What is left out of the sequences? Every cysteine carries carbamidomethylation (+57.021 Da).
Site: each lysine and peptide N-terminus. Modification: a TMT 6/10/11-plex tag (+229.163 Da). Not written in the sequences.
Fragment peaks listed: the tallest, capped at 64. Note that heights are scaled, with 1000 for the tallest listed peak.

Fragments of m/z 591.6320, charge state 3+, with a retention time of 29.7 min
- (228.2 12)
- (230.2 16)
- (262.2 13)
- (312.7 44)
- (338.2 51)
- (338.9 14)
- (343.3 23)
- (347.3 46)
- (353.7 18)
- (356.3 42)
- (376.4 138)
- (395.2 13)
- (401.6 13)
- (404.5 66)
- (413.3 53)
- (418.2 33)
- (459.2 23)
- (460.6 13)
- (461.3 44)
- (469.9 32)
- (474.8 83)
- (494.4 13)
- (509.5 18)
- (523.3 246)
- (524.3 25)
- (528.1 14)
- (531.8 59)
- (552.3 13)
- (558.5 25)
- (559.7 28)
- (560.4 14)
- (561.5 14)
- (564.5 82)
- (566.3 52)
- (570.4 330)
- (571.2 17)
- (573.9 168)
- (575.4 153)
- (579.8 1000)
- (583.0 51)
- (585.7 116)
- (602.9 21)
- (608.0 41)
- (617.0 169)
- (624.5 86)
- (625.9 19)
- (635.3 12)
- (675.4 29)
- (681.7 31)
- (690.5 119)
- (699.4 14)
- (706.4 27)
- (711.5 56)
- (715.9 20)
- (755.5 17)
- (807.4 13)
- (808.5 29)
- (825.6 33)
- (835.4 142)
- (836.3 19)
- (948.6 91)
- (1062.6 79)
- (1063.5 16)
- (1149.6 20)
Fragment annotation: [(376.4, "y1"), (523.3, "y2"), (624.5, "y3"), (312.7, "y3++"), (711.5, "y4"), (356.3, "y4++"), (825.6, "y5"), (413.3, "y5++"), (469.9, "y6++"), (706.4, "b4"), (835.4, "b5"), (418.2, "b5++"), (948.6, "b6"), (474.8, "b6++"), (1062.6, "b7"), (531.8, "b7++"), (1149.6, "b8"), (575.4, "b8++"), (808.5, "y5-NH3"), (566.3, "b8-H2O++"), (617.0, "b9-H2O++"), (690.5, "b10-H2O++"), (585.7, "precursor-H2O+++"), (524.3, "y2 13C"), (836.3, "b5 13C"), (1063.5, "b7 13C")]
Peptide matches:
* EM[Oxidation]EAELNSTM[Oxidation]K (0.99)
Modified residues: oxidation on M2 and oxidation on M10
Chemical formula: C67[13C]8H127N15[15N]2O27S2
Precursor error: +0.2 ppm
Cleavages seen: 7 of 10
Protein: E2F-associated phosphoprotein (EAPP, Q56P03)
Neutral mass: 1771.874 Da
Order not shown by the fragments: E1-A4

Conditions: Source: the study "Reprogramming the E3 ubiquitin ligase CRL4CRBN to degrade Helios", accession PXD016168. Biological source: Homo sapiens. Recorded for this sample: run type: fraction series; strain: Jurkat; material: cells; health: T-cell acute lymphoblastic leukemia cell line; time: 4 hours; tmt channels: vehicle (DMSO) x3, ALV1 1 µM, ALV2 1 µM; fraction: 12. Digestion: trypsin. Peptides were fragmented with CID and the spectra were recorded on Orbitrap Fusion Lumos. Fragment m/z values are accurate only to about 0.5.